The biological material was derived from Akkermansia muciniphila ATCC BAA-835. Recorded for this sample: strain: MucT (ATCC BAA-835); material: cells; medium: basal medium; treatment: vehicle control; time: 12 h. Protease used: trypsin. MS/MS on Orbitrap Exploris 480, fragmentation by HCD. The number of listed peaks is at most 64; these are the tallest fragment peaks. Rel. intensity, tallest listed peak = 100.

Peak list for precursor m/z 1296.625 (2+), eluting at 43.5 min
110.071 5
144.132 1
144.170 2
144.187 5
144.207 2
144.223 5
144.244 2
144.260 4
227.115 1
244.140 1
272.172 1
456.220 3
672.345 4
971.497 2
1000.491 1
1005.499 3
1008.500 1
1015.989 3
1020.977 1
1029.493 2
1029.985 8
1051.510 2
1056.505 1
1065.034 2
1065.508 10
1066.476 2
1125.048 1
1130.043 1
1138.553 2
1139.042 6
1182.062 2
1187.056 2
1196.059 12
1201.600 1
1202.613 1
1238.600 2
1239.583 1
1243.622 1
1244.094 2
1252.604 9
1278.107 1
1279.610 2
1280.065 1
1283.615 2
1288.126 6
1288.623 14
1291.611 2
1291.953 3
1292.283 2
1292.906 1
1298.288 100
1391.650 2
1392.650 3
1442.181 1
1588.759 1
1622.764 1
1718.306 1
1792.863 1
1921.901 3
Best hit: ETASFEALRPSSDMVGLEHAFNLA 85%
PTMs: none
Chemical formula: C113H174N30O38S
Calculated mass: 2591.2326 Da
Intensity explained: 18%
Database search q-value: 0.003
Protein match: 30S ribosomal protein S1 (Amuc_0247, B2UME1)
Species: Akkermansia muciniphila
Order taken from the database: E1-R9, P10-D13, M14-V15, G16-E18, A20-F21, N22-A24
Assignments: 1288.623 [prec-NH3 2+ M+1] | 1288.126 [prec-NH3 2+] | 110.071 [imm H] | 672.345 [y6] | 1005.499 [b9] | 1392.650 [b13 M+1] | 1029.493 [b19 2+] | 1391.650 [b13] | 1187.056 [b22-NH3 2+] | 1138.553 [b21 2+] | 971.497 [y9] | 1056.505 [b20-NH3 2+] | 1020.977 [b19-NH3 2+] | 1130.043 [b21-NH3 2+] | 1202.613 [y11 M+1] | 1201.600 [y11]